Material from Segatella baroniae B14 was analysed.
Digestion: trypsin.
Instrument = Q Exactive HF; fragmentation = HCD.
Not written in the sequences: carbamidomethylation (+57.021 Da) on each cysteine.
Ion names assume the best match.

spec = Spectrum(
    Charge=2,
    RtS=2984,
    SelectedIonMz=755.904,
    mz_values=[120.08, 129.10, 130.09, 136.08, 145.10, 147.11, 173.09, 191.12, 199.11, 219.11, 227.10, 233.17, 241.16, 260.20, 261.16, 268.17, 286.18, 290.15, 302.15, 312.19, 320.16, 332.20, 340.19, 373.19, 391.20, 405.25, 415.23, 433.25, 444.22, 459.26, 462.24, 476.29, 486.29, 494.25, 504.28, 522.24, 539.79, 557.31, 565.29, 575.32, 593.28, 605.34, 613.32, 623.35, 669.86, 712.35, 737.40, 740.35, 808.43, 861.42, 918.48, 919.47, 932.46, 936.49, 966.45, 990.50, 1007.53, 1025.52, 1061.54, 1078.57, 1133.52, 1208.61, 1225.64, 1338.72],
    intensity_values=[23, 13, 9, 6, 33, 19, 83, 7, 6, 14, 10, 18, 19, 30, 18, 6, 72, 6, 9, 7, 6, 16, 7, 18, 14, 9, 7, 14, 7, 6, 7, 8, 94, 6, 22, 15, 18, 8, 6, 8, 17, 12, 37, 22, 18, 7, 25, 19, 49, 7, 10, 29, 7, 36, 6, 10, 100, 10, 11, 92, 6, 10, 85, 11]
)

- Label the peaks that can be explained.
  147.11	y1 +K
260.20	y2 +L
486.29	y4 +PE
623.35	y5 +H
737.40	y6 +N
808.43	y7 +A
936.49	y8 +Q
1007.53	y9 +A
1078.57	y10 +A
539.79	y10²⁺
1225.64	y11 +F
613.32	y11²⁺
1338.72	y12 +I
669.86	y12²⁺
173.09	b2 +TA
286.18	b3 +I
433.25	b4 +F
575.32	b6 +AA
1025.52	b10
129.10	y1-H2O
130.09	y1-NH3
605.34	y5-H2O
918.48	y8-H2O
919.47	y8-NH3
990.50	y9-NH3
1061.54	y10-NH3
1208.61	y11-NH3
268.17	b3-H2O
415.23	b4-H2O
557.31	b6-H2O
145.10	a2
405.25	a4
191.12	int(FA-CO)
199.11	int(PE-CO)
219.11	int(FA)
227.10	int(PE)
233.17	int(IF-CO)
261.16	int(IF)
290.15	int(FAA)
332.20	int(AIF)
340.19	int(PEL)
120.08	F immonium

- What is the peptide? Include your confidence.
  TAIFAAQANHPELK
Posterior probability: 0.99